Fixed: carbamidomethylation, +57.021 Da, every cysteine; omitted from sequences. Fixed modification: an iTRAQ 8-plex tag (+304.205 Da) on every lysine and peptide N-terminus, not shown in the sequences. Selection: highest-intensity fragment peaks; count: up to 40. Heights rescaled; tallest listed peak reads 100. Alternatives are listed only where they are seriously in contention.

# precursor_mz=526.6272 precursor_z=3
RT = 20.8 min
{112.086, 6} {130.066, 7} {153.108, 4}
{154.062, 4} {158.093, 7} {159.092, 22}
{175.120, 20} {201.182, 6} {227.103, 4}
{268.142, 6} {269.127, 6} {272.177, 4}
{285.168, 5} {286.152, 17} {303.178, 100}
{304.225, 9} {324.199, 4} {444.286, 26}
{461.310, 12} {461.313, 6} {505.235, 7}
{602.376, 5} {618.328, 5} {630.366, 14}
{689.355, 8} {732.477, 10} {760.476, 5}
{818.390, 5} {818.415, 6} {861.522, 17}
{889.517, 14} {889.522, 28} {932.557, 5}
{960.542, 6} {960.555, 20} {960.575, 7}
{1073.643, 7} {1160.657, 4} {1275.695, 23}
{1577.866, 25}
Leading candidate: RWIEALSDQR, 0.99
Mods: only the fixed ones
Monoisotopic mass: 1576.8628 Da
Mass error: -1.9 ppm
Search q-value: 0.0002
Observed mass: 1576.860 Da
Fragment annotation:
175.120  y1
303.178  y2
505.235  y4
618.328  y5
689.355  y6
818.390  y7
461.313  b1
324.199  b2²⁺
760.476  b3
889.522  b4
960.555  b5
1073.643  b6
1160.657  b7
1275.695  b8
158.093  y1-NH3
285.168  y2-H2O
286.152  y2-NH3
630.366  b2-NH3
732.477  a3
861.522  a4
932.557  a5
1577.866  parent
112.086  imm R-NH3
159.092  imm W

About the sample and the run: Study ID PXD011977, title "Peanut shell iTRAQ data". Sampled organism(s): Arachis hypogaea. The sample: run type: fraction series; material: shell; extract: high-pH reversed-phase peptide fraction; itraq channels: mixed treatment conditions. The peptides come from proteins digested with trypsin. The instrument in this experiment was TripleTOF 5600.